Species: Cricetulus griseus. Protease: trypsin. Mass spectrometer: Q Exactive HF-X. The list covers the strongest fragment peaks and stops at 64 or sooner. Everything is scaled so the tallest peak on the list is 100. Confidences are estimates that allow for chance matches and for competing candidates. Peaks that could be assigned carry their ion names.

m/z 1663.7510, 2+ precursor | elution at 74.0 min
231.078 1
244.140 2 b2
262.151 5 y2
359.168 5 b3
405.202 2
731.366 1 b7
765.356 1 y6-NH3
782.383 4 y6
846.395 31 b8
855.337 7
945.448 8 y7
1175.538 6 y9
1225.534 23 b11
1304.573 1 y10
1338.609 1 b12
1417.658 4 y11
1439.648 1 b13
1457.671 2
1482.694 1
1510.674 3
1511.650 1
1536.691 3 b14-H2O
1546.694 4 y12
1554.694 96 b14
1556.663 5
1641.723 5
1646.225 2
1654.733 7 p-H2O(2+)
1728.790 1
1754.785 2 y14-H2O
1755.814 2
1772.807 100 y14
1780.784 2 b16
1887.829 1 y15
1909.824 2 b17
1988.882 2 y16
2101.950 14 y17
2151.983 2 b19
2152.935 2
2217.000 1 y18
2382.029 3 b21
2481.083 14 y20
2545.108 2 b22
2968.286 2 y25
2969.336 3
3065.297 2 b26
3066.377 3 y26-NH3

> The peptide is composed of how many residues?
It has 28 residues.

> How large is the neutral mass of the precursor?
In daltons, 3325.487, from (m/z − 1.00728) × 2.

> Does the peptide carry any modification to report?
Yes. Present: deamidation on N3 and deamidation on N11.

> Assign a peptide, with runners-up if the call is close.
* SRN[Deamidated]TTVADTYN[Deamidated]ITDPEELETEYPFFESR	98%